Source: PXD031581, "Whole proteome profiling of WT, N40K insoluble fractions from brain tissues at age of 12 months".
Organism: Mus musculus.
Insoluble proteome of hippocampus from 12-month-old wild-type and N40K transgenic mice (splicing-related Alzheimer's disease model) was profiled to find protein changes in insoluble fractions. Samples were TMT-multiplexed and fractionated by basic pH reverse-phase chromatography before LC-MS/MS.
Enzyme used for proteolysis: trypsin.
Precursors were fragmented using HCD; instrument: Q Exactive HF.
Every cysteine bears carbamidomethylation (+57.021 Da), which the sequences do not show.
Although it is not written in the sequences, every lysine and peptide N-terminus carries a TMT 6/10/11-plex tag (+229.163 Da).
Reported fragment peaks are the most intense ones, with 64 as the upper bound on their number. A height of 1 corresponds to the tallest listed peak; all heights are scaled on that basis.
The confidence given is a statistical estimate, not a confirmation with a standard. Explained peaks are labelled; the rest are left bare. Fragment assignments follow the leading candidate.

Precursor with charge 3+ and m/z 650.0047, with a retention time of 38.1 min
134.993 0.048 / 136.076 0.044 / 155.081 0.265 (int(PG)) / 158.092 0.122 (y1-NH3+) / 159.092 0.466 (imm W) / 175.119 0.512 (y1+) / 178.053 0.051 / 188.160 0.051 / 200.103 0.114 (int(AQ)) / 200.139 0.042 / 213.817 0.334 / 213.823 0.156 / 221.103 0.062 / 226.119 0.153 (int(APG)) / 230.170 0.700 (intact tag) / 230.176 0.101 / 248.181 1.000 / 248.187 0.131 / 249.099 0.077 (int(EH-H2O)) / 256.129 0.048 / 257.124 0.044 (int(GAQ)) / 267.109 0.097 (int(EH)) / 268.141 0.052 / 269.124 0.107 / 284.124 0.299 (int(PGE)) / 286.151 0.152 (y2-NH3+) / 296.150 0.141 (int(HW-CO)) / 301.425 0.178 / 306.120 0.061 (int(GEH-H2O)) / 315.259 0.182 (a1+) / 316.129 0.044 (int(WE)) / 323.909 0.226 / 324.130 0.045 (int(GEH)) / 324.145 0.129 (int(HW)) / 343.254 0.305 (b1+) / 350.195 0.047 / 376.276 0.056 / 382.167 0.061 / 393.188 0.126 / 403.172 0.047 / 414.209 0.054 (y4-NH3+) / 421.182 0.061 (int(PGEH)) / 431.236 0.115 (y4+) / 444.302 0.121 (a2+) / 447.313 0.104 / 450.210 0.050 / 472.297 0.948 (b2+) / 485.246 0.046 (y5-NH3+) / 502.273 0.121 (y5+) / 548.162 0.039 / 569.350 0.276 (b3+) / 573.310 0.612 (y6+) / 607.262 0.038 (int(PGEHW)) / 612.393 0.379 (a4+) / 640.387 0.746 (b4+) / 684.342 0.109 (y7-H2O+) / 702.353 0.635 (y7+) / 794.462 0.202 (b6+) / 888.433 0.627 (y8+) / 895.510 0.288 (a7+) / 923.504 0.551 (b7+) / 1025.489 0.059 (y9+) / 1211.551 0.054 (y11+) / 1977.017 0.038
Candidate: LEPAPGEHWEAAGAQR
Conf.: very high, 99%
PTMs: only the fixed ones | Precursor mass error: +6.2 ppm | Explained intensity: 76% | Bond coverage: 13 of 15 | From protein: Dynein light chain Tctex-type 4 (Dynlt4, Q8CDY7) | Species: Mus musculus | Observed mass: 1946.992 Da